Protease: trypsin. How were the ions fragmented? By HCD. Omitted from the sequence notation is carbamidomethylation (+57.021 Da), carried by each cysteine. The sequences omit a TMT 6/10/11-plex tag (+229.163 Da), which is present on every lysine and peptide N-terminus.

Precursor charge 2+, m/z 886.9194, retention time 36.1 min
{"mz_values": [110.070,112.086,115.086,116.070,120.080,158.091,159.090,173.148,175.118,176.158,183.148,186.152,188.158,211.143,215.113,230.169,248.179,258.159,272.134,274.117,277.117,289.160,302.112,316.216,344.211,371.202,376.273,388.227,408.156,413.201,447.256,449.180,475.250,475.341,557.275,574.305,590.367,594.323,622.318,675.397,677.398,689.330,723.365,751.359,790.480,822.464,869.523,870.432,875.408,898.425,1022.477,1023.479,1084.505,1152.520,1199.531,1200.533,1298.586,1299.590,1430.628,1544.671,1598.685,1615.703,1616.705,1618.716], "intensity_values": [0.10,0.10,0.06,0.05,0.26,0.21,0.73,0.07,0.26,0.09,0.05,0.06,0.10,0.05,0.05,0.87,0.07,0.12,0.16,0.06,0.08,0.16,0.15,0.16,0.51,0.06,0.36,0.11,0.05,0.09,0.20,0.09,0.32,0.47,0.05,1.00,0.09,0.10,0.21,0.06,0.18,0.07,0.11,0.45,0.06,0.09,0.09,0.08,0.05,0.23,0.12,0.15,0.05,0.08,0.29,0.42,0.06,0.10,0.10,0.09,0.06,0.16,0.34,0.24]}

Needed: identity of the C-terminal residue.
R = arginine.

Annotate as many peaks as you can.
imm. R-NH3 (112.09) | imm. F (120.08) | y1-NH3+ (158.09) | imm. W (159.09) | y1+ (175.12) | y2-NH3+ (215.11) | intact tag (230.17) | y3-NH3+ (272.13) | internal WD-CO (274.12) | internal FE (277.12) | y3+ (289.16) | internal WD (302.11) | a1+ (316.22) | b1+ (344.21) | y4-NH3+ (371.20) | y4+ (388.23) | internal MFE (408.16) | a2+ (447.26) | internal FWD (449.18) | b2+ (475.25) | y5-NH3+ (557.28) | y5+ (574.31) | a3+ (594.32) | b3+ (622.32) | y6+ (689.33) | a4+ (723.37) | b4+ (751.36) | a5+ (870.43) | y7+ (875.41) | b5+ (898.43) | y8+ (1022.48) | y8+ 13C (1023.48) | b6+ (1084.51) | b7+ (1199.53) | b7+ 13C (1200.53) | y10+ (1298.59) | y10+ 13C (1299.59)

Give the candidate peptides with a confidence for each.
NMFEFWDWVGGR
Estimated confidence: 99%
Runners-up: none

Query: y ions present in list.
y1, y3, y4, y5, y6, y7, y8 and y10.

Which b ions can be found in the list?
b1, b2, b3, b4, b5, b6 and b7.

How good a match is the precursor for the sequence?
A theoretical m/z of 886.9245 puts the error at -5.7 ppm.

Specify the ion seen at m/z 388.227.
m/z 388.227 = y4+; the last 4 residues (VGGR), charge 1+.